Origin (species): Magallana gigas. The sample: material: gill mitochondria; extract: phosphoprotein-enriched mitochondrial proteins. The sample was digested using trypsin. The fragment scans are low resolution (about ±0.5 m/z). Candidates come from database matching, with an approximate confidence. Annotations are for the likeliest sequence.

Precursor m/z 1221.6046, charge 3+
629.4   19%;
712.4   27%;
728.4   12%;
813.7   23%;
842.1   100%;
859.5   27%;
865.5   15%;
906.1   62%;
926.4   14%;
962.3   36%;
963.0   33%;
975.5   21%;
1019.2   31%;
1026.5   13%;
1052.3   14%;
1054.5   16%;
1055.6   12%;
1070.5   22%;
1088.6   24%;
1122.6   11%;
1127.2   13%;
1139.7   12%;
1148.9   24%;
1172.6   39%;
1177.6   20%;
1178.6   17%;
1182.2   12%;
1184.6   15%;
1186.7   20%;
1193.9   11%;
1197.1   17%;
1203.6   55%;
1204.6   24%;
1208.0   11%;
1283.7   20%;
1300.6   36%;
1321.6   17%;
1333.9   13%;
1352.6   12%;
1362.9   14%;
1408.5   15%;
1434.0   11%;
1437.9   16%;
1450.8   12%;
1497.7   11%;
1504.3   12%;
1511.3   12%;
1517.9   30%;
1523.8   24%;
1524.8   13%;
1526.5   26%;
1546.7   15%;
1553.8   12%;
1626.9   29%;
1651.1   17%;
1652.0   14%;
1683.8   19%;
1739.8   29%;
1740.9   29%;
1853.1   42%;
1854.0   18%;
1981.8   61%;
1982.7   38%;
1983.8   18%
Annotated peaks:
629.4 → y6
1172.6 → y11
1300.6 → y12
842.1 → y16++
906.1 → y17++
962.3 → y18++
1019.2 → y19++
1148.9 → y21++
1434.0 → y26++
1526.5 → y28++
1026.5 → b9
1139.7 → b10
1626.9 → b14
1739.8 → b15
1853.1 → b16
1182.2 → b21++
1517.9 → b27++
1546.7 → b28++
1122.6 → b10-NH3
1497.7 → b13 or y27++
1740.9 → b15 isotope
1854.0 → b16 isotope
Possible peptides:
1. LQELQGQNDLNIMEIIQGPEVQGNDEQGPINTK (fairly confident, 90%)
Intensity explained: 44%
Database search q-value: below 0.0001
Order not shown by the fragments: L1-Q5, G6-Q7, N8-D9, N11-I12, M13-E14, G18-V21, G23-Q27, P29-K33